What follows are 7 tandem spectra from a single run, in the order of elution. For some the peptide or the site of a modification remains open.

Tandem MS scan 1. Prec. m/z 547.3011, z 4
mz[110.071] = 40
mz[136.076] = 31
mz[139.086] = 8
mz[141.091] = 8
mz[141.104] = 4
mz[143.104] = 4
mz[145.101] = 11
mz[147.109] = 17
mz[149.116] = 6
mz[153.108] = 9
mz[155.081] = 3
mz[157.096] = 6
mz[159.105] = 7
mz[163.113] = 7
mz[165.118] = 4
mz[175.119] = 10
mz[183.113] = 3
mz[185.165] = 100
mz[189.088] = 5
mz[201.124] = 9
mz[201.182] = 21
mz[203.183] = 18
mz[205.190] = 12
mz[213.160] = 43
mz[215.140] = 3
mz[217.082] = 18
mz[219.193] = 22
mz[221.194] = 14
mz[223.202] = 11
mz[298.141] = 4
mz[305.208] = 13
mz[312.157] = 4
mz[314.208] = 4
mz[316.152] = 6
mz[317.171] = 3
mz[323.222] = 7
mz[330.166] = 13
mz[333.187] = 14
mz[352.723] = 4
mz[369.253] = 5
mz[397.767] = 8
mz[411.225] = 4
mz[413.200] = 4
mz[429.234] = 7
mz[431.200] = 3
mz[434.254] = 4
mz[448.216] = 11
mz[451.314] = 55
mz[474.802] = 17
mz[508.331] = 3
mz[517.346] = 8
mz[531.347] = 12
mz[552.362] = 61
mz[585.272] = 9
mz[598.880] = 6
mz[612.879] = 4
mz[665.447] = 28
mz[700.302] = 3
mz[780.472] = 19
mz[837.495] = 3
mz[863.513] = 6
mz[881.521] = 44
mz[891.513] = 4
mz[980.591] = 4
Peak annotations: {"y1 +R": 175.119, "y3 +GT": 333.187, "y4 +N(+0.98)": 448.216, "y5 +H": 585.272, "y6 +D": 700.302, "b1²⁺ +(+304.21)-K(+304.21)": 369.253, "b2²⁺ +G": 397.767, "b4²⁺ +PG": 474.802, "b5²⁺ +L": 531.347, "b6²⁺ +Y": 612.879, "Imm-H": 110.071, "Imm-Y": 136.076}
Matches:
1) (+304.21)-K(+304.21)GPGLYYVDHN(+0.98)GTR	95%
Order not fixed by the main ion series: P3-G4, Y7-V8, G12-T13

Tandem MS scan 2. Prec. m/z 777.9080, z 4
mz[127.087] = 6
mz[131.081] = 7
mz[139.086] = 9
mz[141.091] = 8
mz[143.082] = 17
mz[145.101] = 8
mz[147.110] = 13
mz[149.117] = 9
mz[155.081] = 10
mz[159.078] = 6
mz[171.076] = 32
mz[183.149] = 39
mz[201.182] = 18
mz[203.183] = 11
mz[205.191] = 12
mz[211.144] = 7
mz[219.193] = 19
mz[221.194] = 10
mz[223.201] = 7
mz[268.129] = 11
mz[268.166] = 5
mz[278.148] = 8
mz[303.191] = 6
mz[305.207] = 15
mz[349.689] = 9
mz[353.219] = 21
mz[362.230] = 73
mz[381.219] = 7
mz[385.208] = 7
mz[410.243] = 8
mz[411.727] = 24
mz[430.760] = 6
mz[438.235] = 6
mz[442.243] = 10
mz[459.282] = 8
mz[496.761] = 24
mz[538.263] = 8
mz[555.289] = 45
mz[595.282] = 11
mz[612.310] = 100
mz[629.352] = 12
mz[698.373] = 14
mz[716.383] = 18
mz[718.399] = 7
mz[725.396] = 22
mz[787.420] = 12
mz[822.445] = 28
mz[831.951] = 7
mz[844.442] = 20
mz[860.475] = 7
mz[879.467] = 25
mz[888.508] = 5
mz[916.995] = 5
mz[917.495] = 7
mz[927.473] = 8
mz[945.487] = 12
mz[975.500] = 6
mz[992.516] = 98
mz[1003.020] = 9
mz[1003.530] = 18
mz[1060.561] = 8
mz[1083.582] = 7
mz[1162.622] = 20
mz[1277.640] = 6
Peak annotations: {"y4": 442.243, "y5 +P(+15.99)": 555.289, "y5²⁺": 278.148, "y6 +G": 612.310, "y7 +I": 725.396, "y8 +P": 822.445, "y8²⁺": 411.727, "y9 +G": 879.467, "y10 +P(+15.99)": 992.516, "y10²⁺": 496.761, "y12 +GL": 1162.622, "b1 +(+304.21)-G": 362.230, "b2 +P": 459.282, "b4 +P(+15.99)G": 629.352, "b5 +S": 716.383, "b6 +A": 787.420, "b7 +G": 844.442, "b8 +T": 945.487, "b12²⁺": 831.951, "b13²⁺ +G": 860.475, "b14²⁺ +L": 916.995, "y5-NH3": 538.263, "y6-NH3": 595.282, "y10-NH3": 975.500, "b5-H2O": 698.373, "b8-H2O": 927.473, "a8": 917.495, "int. GP-CO": 127.087, "int. SA-CO": 131.081, "int. P(+15.99)G-CO": 143.082, "int. GP": 155.081, "int. SA": 159.078, "int. P(+15.99)G": 171.076, "int. PI-CO": 183.149, "int. PI": 211.144, "int. PP(+15.99)G": 268.129, "int. GPI": 268.166, "int. P(+15.99)GPIG": 438.235, "int. P(+15.99)GK(+304.21)D": 718.399, "int. P(+15.99)GK(+304.21)DGL": 888.508}
Matches:
1) (+304.21)-GPP(+15.99)GSAGTP(+15.99)GK(+304.21)DGLNGLP(+15.99)GPIGP(+15.99)P(+15.99)GPR	30%

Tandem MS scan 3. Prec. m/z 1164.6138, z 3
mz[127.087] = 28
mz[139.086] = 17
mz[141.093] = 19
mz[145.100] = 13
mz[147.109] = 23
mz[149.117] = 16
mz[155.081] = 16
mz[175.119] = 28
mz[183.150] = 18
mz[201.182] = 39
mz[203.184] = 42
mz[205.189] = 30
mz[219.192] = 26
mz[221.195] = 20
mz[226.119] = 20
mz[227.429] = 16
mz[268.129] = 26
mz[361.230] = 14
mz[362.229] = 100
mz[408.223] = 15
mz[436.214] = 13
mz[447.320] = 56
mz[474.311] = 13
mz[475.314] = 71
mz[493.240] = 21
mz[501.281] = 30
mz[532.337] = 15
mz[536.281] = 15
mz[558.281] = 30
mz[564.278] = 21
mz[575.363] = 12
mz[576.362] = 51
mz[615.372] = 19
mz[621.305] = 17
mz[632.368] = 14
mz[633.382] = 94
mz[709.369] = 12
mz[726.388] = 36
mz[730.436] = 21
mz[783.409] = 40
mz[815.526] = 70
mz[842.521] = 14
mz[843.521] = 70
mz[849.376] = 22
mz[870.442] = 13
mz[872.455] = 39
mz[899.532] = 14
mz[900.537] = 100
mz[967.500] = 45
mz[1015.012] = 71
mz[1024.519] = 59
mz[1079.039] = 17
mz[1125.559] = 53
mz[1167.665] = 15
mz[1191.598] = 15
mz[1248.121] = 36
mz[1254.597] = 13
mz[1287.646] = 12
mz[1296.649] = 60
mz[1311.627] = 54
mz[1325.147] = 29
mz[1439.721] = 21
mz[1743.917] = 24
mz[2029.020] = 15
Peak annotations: {"y1 +R": 175.119, "y5": 501.281, "y8 +PAG": 726.388, "y9 +G": 783.409, "y10 +S": 870.442, "y11 +P": 967.500, "y12 +G": 1024.519, "y13 +T": 1125.559, "y14 +E": 1254.597, "y15 +G": 1311.627, "y16 +K(+304.21)": 1743.917, "y16²⁺": 872.455, "y19 +P(+15.99)GD": 2029.020, "y19²⁺": 1015.012, "y21²⁺ +GA": 1079.039, "y24²⁺ +GPA": 1191.598, "y25²⁺ +P(+15.99)": 1248.121, "y26²⁺ +P": 1296.649, "y27²⁺ +G": 1325.147, "b1 +(+304.21)-G": 362.229, "b2 +L": 475.314, "b3 +T": 576.362, "b4 +G": 633.382, "b5 +P": 730.436, "b6 +I": 843.521, "b7 +G": 900.537, "b10 +PP(+15.99)G": 1167.665, "y8-NH3": 709.369, "y26-H2O²⁺": 1287.646, "b4-H2O": 615.372, "a2": 447.320, "a6": 815.526, "int. GP-CO": 127.087, "int. GP": 155.081, "int. GPA": 226.119, "int. GPP(+15.99)": 268.129, "int. PP(+15.99)GPAG": 493.240}
Matches:
1) (+304.21)-GLTGPIGPP(+15.99)GPAGAP(+15.99)GDK(+304.21)GETGPSGPAGPTGAR	75%

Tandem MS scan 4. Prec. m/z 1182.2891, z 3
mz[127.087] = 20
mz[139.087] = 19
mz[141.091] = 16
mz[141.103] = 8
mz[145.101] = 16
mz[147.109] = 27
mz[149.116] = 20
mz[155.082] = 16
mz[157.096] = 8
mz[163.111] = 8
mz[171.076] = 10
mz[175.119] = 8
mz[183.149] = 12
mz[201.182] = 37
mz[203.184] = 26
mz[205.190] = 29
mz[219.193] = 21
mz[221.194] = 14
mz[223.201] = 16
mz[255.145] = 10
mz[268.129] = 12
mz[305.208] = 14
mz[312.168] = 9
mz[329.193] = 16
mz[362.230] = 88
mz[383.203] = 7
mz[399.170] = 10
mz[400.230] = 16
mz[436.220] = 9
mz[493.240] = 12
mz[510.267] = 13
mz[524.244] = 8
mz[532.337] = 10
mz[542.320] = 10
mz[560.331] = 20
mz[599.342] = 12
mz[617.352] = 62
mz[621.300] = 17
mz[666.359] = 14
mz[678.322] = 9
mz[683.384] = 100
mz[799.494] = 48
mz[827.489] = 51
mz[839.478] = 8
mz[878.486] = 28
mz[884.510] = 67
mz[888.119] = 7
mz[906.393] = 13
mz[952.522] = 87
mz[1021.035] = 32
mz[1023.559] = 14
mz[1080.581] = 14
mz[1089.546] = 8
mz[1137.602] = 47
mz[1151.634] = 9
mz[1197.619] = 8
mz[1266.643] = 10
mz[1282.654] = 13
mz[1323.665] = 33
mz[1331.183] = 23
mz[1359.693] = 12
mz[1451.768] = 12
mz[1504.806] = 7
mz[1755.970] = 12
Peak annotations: {"y1 +R": 175.119, "y3 +GP": 329.193, "y4 +A": 400.230, "y7 +P(+15.99)GI": 683.384, "y9 +GV": 839.478, "y10 +P(+15.99)": 952.522, "y11 +A": 1023.559, "y12 +G": 1080.581, "y13 +G": 1137.602, "y14 +E": 1266.643, "y15 +G": 1323.665, "y16 +K(+304.21)": 1755.970, "y16²⁺": 878.486, "y19²⁺ +P(+15.99)GD": 1021.035, "y23²⁺": 1197.619, "y25²⁺ +P(+15.99)G": 1282.654, "y26²⁺ +P": 1331.183, "y27²⁺ +G": 1359.693, "b1 +(+304.21)-G": 362.230, "b3 +PT": 560.331, "b4 +G": 617.352, "b6 +PI": 827.489, "b7 +G": 884.510, "b10 +PP(+15.99)G": 1151.634, "b14": 1504.806, "y2-NH3": 255.145, "y3-NH3": 312.168, "y4-NH3": 383.203, "y7-NH3": 666.359, "b3-H2O": 542.320, "b4-H2O": 599.342, "a3": 532.337, "a6": 799.494, "int. GP-CO": 127.087, "int. GP": 155.082, "int. GV": 157.096, "int. P(+15.99)G": 171.076, "int. GPP(+15.99)": 268.129, "int. PP(+15.99)GPA": 436.220, "int. PP(+15.99)GPAG": 493.240, "int. P(+15.99)GPAGQ": 524.244}
Matches:
1) (+304.21)-GPTGPIGPP(+15.99)GPAGQP(+15.99)GDK(+304.21)GEGGAP(+15.99)GVP(+15.99)GIAGPR	70%

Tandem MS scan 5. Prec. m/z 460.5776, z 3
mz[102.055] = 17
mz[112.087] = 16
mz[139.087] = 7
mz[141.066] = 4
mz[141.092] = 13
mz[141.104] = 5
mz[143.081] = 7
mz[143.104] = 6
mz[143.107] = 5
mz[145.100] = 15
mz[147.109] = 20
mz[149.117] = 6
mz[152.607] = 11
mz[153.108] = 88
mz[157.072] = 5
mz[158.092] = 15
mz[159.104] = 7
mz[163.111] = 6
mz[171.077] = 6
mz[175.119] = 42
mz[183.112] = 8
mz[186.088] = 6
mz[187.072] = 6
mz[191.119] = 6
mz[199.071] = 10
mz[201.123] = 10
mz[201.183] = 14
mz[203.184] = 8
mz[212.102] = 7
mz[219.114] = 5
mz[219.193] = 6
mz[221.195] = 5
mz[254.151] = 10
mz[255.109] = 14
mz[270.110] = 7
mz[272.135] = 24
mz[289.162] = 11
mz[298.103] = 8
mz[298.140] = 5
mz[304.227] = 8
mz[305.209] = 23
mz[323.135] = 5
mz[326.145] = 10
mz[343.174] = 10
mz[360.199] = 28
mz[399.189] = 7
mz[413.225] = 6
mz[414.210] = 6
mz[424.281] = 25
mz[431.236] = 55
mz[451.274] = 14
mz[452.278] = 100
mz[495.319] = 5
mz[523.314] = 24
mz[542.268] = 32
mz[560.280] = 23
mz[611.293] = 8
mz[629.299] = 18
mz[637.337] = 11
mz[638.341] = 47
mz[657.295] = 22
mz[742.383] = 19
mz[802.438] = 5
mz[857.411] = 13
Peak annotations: {"y1 +R": 175.119, "y2 +N": 289.162, "y3 +A": 360.199, "y4 +A": 431.236, "y5 +E": 560.280, "y6 +S(-18.01)": 629.299, "y7 +L": 742.383, "y8 +D": 857.411, "b1 +(+304.21)-F": 452.278, "b2 +A": 523.314, "b3 +D": 638.341, "y1-NH3": 158.092, "y2-NH3": 272.135, "y3-NH3": 343.174, "y4-H2O": 413.225, "y4-NH3": 414.210, "y5-H2O": 542.268, "y6-H2O": 611.293, "b5-H2O": 802.438, "a1": 424.281, "a2": 495.319, "int. AA": 143.081, "int. S(-18.01)E-CO": 171.077, "int. LS(-18.01)": 183.112, "int. AN": 186.088, "int. AD": 187.072, "int. S(-18.01)E": 199.071, "int. S(-18.01)EA": 270.110, "int. DLS(-18.01)": 298.140, "Imm-E": 102.055, "Imm-R-NH3": 112.087}
Matches:
1) (+304.21)-FADLS(-18.01)EAANR	85%
Order not fixed by the main ion series: none

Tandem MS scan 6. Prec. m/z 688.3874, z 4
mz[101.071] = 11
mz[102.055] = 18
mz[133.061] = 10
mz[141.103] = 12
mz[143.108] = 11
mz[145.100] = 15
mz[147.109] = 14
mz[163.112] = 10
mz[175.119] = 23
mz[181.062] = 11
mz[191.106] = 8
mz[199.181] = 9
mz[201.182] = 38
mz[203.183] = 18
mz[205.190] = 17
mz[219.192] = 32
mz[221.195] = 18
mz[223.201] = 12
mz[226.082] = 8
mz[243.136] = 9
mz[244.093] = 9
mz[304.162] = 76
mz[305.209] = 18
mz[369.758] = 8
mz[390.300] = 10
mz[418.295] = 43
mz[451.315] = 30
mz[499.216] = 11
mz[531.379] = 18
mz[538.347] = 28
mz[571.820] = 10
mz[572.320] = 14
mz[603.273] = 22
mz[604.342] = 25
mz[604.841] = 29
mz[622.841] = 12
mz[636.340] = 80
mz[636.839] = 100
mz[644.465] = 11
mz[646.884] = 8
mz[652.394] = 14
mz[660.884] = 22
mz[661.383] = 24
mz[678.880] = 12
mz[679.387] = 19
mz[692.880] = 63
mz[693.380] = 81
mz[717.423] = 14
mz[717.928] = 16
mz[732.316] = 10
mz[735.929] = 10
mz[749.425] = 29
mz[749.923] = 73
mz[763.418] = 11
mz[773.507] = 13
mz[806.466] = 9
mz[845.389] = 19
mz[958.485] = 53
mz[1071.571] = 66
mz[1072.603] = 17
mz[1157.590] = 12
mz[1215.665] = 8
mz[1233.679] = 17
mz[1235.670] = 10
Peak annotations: {"y1 +K(+304.21)": 451.315, "y2 +S": 538.347, "y3 +N": 652.394, "b4²⁺": 571.820, "b5²⁺ +E": 636.340, "b6²⁺ +I": 692.880, "b7²⁺ +L": 749.425, "y4-NH3": 763.418, "Imm-Q": 101.071, "Imm-E": 102.055, "b4²⁺ M+1": 572.320, "b5²⁺ M+1": 636.839, "b6²⁺ M+1": 693.380, "b7²⁺ M+1": 749.923}
Matches:
1) (+304.21)-K(+304.21)M(+15.99)EEEILLLEDQNSK(+304.21) with an M+3 precursor	98%
Order not fixed by the main ion series: K1-E4, L8-Q12

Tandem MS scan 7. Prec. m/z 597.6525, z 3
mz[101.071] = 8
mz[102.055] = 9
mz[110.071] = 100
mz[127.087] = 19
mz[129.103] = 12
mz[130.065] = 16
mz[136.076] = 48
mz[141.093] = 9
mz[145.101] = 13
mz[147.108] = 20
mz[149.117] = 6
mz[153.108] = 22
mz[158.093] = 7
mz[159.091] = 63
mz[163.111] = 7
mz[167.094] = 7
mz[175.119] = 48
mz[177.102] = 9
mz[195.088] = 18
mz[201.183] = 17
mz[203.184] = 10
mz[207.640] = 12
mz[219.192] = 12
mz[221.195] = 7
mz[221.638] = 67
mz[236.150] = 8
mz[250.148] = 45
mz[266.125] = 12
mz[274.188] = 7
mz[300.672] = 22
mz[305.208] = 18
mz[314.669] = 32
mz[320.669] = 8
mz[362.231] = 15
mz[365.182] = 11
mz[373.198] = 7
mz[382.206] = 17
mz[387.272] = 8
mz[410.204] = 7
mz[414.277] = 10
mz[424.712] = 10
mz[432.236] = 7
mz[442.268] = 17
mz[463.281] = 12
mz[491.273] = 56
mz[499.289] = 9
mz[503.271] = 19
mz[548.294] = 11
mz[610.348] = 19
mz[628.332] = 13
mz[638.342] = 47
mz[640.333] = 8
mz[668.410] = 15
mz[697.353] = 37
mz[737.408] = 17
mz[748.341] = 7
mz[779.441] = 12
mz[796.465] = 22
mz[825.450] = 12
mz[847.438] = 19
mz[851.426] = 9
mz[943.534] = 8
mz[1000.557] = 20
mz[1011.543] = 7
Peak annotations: {"y1 +R": 175.119, "y2 +V": 274.188, "y3 +I": 387.272, "y6 +N(-17.03)AL": 668.410, "y7 +Q": 796.465, "y8 +F": 943.534, "y9 +G": 1000.557, "b1 +(+304.21)-H": 442.268, "b1²⁺": 221.638, "b2 +G": 499.289, "b2²⁺": 250.148, "b3 +E": 628.332, "b3²⁺": 314.669, "b5²⁺ +YG": 424.712, "y1-NH3": 158.093, "y7-NH3": 779.441, "a1": 414.277, "int. QN(-17.03)AL": 410.204, "Imm-Q": 101.071, "Imm-E": 102.055, "Imm-H": 110.071, "Imm-Y": 136.076}
Matches:
1) (+304.21)-HGEYGFQN(-17.03)ALIVR	60%
2) (+304.21)-HGEYGFQ(-17.03)NALIVR	10%

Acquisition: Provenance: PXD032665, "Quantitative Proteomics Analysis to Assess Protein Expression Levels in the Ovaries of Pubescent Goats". Taxonomy: Capra hircus. The sample: strain: Anhui white goat; material: ovary; itraq mix: prepubertal and pubertal ovaries. Enzymatic digestion was performed using trypsin. The mass spectrometer used for acquisition was Q Exactive HF.